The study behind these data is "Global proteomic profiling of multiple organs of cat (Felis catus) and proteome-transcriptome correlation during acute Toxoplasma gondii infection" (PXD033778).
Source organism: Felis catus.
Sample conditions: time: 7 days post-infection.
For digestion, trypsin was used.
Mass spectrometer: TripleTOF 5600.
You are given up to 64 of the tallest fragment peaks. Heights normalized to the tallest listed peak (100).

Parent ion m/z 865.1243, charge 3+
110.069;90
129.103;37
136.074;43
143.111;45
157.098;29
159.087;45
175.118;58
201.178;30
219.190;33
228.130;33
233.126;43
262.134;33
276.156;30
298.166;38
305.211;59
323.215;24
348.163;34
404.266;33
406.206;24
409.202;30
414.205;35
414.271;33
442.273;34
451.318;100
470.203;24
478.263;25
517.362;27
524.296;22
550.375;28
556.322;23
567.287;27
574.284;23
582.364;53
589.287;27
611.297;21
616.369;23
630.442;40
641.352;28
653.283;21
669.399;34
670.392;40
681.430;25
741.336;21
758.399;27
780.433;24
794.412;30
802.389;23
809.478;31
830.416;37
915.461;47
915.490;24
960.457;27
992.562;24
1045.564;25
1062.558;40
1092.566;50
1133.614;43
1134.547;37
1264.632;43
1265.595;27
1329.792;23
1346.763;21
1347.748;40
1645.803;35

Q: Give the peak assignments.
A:
| m/z | ion |
|---|---|
| 451.318 | y1 |
| 582.364 | y2 |
| 681.430 | y3 |
| 809.478 | y4 |
| 442.273 | b1 |
| 556.322 | b2 |
| 669.399 | b3 |
| 915.461 | b5 |
| 567.287 | b7++ |
| 1264.632 | b8 |
| 414.271 | a1 |
| 110.069 | H immonium |
| 136.074 | Y immonium |
| 305.211 | whole tag |

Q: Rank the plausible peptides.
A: (itraq8)-HNIMDFAMPYFIQVMK(itraq8) - 99%

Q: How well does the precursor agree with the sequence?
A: Calculation gives m/z 865.1245, hence an error of -0.2 ppm.

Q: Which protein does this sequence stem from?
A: Clathrin heavy chain (CLTC, A0ABI7Z5T9), residues 1589 to 1604.

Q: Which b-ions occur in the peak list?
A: b1, b2, b3, b5, b7 and b8.